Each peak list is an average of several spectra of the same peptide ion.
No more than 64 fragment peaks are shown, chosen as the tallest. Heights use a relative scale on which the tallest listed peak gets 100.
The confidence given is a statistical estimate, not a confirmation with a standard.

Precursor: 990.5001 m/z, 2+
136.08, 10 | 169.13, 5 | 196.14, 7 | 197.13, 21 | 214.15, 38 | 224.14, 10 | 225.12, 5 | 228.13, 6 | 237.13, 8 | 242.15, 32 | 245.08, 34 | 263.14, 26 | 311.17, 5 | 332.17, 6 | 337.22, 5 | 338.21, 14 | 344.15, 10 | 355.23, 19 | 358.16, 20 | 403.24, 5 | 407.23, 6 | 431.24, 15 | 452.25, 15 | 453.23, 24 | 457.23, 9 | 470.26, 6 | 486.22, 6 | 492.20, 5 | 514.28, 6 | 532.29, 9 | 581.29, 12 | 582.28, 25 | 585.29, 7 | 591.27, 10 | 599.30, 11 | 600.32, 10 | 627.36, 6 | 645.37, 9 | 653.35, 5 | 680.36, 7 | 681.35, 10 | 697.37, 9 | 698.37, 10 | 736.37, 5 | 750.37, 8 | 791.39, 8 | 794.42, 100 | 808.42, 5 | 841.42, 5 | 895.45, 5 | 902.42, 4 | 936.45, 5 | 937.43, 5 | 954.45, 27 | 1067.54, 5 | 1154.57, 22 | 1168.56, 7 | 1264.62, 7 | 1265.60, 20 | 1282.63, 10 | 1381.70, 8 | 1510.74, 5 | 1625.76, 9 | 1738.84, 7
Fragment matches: y2+ +IM (263.14), y5+ +HVT (600.32), y6+ +P (697.37), y7+ +P (794.42), y8+ +C[+57.0215] (954.45), y9+ +I (1067.54), y10+ +S (1154.57), y11+ +Q (1282.63), y12+ +V (1381.70), y13+ +E (1510.74), y14+ +D (1625.76), y15+ +L (1738.84), b2+ +QL (242.15), b3+ +L (355.23), b4+ +D (470.26), b5+ +E (599.30), b6+ +V (698.37), y8-H2O+ (936.45), y11-H2O+ (1264.62), b2-H2O+ (224.14), b2-NH3+ (225.12), b3-H2O+ (337.22), b3-NH3+ (338.21), b4-H2O+ (452.25), b4-NH3+ (453.23), b5-H2O+ (581.29), b5-NH3+ (582.28), b6-H2O+ (680.36), b6-NH3+ (681.35), b7-H2O+ (808.42), b8-H2O+ (895.45), b10-H2O+ (1168.56), b13-H2O++ (750.37), a2+ (214.15), int VQ (228.13), int HV (237.13), int DE (245.08), int PPH (332.17), int DEV (344.15), int LDE (358.16), int PPHV (431.24), int LDEV (457.23), int C[+57.0215]PPH (492.20), int PPHVT (532.29), int PPHVTI (645.37)
Top hit: QLLDEVQSIC[+57.0215]PPHVTIM
Conf.: secure
Competing matches: nothing close
Calculated mass: 1978.9856 Da; Intensity explained: 82%; Bond coverage: 12 of 16; Source protein: UTP--glucose-1-phosphate uridylyltransferase (galU, P0AEP3)

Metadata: The sample under study is from Escherichia coli. Which fragmentation method? HCD.